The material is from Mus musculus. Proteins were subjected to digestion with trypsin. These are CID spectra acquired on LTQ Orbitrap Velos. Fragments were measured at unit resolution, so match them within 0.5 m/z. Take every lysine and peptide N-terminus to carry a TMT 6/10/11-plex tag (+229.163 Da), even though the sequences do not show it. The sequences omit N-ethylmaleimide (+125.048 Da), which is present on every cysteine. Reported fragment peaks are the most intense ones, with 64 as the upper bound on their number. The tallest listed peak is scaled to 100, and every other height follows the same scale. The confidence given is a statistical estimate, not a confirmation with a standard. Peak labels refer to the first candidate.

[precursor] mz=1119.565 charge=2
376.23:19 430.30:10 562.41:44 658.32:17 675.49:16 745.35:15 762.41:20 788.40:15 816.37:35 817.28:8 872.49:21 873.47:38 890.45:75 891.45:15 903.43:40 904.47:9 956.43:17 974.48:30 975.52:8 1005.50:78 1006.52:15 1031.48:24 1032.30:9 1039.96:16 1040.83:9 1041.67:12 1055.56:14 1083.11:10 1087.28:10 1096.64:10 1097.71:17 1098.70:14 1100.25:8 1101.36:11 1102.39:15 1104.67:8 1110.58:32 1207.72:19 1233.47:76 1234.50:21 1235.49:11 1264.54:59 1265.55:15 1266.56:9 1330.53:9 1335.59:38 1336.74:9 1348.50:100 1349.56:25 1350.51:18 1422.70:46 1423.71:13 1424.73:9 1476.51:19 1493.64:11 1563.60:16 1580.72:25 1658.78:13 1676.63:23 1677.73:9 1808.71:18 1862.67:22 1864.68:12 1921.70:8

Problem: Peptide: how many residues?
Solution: 16 residues in total.

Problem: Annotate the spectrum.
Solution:
mz,ion
376.23,y1
562.41,y2
675.49,y3
762.41,y4
890.45,y5
1005.50,y6
1264.54,y9
1335.59,y10
1422.70,y11
1493.64,y12
1580.72,y13
1808.71,y14
1921.70,y15
430.30,b2
658.32,b3
745.35,b4
816.37,b5
903.43,b6
974.48,b7
1031.48,b8
1233.47,b10
1348.50,b11
1476.51,b12
1563.60,b13
1676.63,b14
1862.67,b15
872.49,y5-H2O
873.47,y5-NH3
956.43,b7-H2O
1330.53,b11-H2O
1658.78,b14-H2O
788.40,a5
1110.58,p-H2O++
817.28,b5 isotope
891.45,y5 isotope
904.47,b6 isotope
975.52,b7 isotope
1006.52,y6 isotope
1032.30,b8 isotope
1234.50,b10 isotope
1265.55,y9 isotope
1336.74,y10 isotope
1349.56,b11 isotope
1423.71,y11 isotope
1677.73,b14 isotope

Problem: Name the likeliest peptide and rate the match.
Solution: SLCSASAGSDDQSLWK
Est. probability: 99%